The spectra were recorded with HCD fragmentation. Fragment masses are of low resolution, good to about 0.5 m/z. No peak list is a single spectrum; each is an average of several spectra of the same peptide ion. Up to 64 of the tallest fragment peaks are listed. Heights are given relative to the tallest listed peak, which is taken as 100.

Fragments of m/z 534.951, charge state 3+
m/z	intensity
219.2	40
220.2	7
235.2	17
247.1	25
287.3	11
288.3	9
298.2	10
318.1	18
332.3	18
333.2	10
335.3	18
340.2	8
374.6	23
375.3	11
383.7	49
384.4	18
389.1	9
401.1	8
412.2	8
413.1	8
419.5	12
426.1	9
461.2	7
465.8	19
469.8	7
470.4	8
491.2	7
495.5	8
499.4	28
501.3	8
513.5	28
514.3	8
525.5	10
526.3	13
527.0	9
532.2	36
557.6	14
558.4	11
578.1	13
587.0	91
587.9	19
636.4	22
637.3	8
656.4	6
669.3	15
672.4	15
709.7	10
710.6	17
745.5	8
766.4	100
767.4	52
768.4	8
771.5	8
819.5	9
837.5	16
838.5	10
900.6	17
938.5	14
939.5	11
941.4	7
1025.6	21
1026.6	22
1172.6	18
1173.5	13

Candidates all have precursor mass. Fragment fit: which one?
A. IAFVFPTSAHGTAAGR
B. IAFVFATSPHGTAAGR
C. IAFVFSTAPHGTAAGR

C, IAFVFSTAPHGTAAGR. Matches (b and y ions) = 13 for A, 16 for B and 19 for C.

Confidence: 99%
Peak identities:
332.3 → b3
335.3 → y7 2+
383.7 → y8 2+
419.5 → b8 2+ or y9 2+
469.8 → y10 2+
513.5 → y11 2+
532.2 → y6
587.0 → y12 2+
636.4 → y13 2+
669.3 → y7
745.5 → y15 2+
766.4 → y8 or b7
819.5 → b8-H2O or y9-H2O
837.5 → y9 or b8
938.5 → y10
1025.6 → y11
1172.6 → y12
1173.5 → y12 13C